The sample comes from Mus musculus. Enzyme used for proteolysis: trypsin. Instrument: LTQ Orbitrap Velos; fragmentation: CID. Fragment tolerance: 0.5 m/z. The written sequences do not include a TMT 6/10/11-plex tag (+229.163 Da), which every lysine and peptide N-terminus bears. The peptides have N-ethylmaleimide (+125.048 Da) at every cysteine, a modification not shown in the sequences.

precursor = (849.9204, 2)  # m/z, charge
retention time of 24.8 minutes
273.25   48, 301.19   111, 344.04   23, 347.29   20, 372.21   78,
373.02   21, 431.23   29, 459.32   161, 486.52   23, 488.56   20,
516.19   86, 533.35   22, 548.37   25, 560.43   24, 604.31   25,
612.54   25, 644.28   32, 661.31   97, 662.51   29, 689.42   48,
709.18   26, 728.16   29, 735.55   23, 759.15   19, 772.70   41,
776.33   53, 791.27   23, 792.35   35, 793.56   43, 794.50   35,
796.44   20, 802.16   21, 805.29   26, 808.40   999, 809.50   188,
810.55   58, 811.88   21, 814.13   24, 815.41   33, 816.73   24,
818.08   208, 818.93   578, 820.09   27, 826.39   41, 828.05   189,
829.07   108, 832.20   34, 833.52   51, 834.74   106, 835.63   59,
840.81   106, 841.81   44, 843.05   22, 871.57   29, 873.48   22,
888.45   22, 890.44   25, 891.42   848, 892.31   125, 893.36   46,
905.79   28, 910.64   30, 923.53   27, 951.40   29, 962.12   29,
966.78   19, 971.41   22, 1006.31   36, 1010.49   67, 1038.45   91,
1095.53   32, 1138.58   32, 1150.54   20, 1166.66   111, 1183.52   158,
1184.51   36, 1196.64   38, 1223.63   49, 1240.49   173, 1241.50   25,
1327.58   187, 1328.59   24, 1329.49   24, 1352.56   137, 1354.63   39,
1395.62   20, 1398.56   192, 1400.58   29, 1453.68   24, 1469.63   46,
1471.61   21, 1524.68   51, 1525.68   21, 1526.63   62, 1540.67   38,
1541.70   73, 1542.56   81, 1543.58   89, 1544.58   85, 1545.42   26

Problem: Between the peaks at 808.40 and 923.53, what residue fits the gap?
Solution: Difference 115.13, in line with aspartate (D) (residue mass 115.03).

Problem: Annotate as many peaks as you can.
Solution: 808.40 [y8] | 891.42 [b7] | 1398.56 [y14] | 809.50 [y8 iso1] | 1327.58 [y13] | 1240.49 [y12] | 459.32 [b3] | 1183.52 [y11] | 1352.56 [b12] | 892.31 [b7 iso1] | 1166.66 [b10] | 301.19 [b1] | 840.81 [precursor-H2O 2+] | 661.31 [y7] | 1038.45 [b8] | 516.19 [b4 or y5-NH3] | 372.21 [b2] | 1010.49 [a8] | 776.33 [b6] | 1524.68 [b14] | 1223.63 [b11] | 273.25 [a1] | 1184.51 [y11 iso1] | 644.28 [y7-NH3] | 1095.53 [b9] | 1138.58 [a10] | 431.23 [a3] | 923.53 [y9] | 1241.50 [y12 iso1] | 604.31 [y6] | 1328.59 [y13 iso1] | 1453.68 [b13] | 533.35 [y5] | 873.48 [b7-H2O] | 1525.68 [b14 iso1] | 373.02 [b2 iso1] | 347.29 [y3]

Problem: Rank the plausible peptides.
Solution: AASGPYDFGAGETAR
Match probability: 0.99
Not ruled out: n/a

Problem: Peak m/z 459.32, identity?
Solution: m/z 459.32 is identified as b3, representing the first 3 residues (AAS), charge 1+.